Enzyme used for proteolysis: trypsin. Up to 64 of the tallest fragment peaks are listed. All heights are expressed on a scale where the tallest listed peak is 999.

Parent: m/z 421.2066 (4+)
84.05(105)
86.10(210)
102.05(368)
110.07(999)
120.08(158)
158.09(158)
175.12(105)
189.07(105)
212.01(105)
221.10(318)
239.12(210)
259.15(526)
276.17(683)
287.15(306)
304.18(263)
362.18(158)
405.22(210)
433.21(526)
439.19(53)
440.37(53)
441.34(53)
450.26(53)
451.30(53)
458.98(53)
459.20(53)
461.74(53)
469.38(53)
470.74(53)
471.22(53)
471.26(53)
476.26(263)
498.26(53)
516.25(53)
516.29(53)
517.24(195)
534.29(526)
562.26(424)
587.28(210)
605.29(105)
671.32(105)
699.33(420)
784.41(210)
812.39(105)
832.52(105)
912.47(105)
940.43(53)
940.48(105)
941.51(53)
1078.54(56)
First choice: RFEEHLQHEAETR, probability 99%
Elemental formula: C71H108N24O24 | Error: +0.3 ppm | Share of listed intensity explained: 65% | Bond coverage: 11 of 12 | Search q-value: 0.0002
What each peak is: E-H2O immonium (84.05), L/I immonium (86.10), E immonium (102.05), H immonium (110.07), y1-NH3+ (158.09), y1+ (175.12), y2+ (276.17), b2-NH3+ (287.15), b2+ (304.18), y3+ (405.22), b3+ (433.21), b7-H2O++ (461.74), b7++ (470.74), y4+ (476.26), b4+ (562.26), y5-H2O+ (587.28), y5+ (605.29), a5+ (671.32), b5+ (699.33), a6+ (784.41), b6+ (812.39), a7+ (912.47), b7+ (940.48)